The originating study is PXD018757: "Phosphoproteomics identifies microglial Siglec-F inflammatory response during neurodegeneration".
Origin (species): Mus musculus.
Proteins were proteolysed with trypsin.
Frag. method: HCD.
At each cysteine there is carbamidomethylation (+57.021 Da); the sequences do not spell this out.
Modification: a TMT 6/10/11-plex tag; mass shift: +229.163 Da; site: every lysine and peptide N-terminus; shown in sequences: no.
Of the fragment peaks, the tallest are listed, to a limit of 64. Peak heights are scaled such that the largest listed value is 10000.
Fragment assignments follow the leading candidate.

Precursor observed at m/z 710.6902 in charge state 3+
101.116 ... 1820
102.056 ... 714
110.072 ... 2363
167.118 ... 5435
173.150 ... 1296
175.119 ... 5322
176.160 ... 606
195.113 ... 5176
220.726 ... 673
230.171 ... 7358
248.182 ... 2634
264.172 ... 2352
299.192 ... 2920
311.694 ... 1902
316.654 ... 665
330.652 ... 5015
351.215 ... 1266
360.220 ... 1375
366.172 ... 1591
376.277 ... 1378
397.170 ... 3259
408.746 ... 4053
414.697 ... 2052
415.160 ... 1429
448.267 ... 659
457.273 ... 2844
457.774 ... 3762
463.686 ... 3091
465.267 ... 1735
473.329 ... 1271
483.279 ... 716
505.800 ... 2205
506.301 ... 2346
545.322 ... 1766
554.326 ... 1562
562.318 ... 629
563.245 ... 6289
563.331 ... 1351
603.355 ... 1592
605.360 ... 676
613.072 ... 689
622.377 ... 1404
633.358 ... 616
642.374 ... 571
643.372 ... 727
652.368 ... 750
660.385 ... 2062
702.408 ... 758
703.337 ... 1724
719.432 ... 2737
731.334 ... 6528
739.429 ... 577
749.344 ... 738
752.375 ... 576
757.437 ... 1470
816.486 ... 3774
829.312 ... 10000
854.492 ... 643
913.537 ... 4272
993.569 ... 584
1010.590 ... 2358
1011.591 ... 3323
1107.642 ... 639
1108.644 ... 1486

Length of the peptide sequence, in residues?
17 residues in total.

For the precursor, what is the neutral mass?
2129.049 Da, found by subtracting 1.00728 from the m/z and multiplying the difference by 3.

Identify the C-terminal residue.
R = arginine.

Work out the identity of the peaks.
175.12,y1
622.38,y5
311.69,y5(2+)
719.43,y6
360.22,y6(2+)
816.49,y7
408.75,y7(2+)
913.54,y8
457.27,y8(2+)
1010.59,y9
505.80,y9(2+)
1107.64,y10
554.33,y10(2+)
397.17,b1
829.31,b5
702.41,y6-NH3
993.57,y9-NH3
563.25,b3-H3PO4
731.33,b5-H3PO4
167.12,int(PP-CO)
195.11,int(PP)
351.22,int(PPR)
448.27,int(PPPR)
545.32,int(PPPPR)
642.37,int(PPPPPR)
230.17,cleaved tag
506.30,y9(2+)+i

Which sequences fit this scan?
S[+79.9663]PS[+79.9663]PAPPPPPPPPPPRR - 0.99